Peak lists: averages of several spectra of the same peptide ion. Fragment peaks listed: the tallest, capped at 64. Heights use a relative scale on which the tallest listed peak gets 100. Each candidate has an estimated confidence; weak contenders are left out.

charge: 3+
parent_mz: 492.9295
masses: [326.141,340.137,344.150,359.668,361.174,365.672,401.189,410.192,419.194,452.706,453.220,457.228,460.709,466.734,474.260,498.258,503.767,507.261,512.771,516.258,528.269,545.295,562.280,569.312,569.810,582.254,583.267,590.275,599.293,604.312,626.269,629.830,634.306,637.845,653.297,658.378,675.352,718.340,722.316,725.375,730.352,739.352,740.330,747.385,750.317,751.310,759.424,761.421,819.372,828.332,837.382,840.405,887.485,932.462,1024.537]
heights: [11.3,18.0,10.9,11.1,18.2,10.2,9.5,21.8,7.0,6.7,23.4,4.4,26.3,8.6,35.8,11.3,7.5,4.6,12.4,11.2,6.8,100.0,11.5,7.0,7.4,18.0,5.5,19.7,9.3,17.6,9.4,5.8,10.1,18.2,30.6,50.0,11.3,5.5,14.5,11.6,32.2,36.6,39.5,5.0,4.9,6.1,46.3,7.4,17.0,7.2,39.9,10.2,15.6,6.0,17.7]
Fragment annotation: y(3) (361.174); y(4) (474.260); y(5) (545.295); y(6) (658.378); y(7) (759.424); y(8) (887.485); y(9) (1024.537); y(9)++ (512.771); y(10)++ (569.312); y(11)++ (637.845); b(3) (340.137); b(4) (453.220); b(5) (590.275); b(6) (718.340); b(6)++ (359.668); b(7) (819.372); b(7)++ (410.192); b(8) (932.462); b(8)++ (466.734); y(3)-NH3 (344.150); y(4)-NH3 (457.228); y(5)-NH3 (528.269); y(9)-H2O++ (503.767); b(7)-H2O++ (401.189); a(5) (562.280); int HIHQ (516.258); y(10)++ isotope (569.810)
Proposed peptide: AMHIHQTLALGER (99%)
Modifications: none
Elemental formula: C63H105N21O18S
Calculated monoisotopic mass: 1475.7667 Da
Bonds covered: 9 of 12
Order taken from the database: A1-M2, G11-R13

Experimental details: The sample originates from Zea mays. The fragmentation method was CID.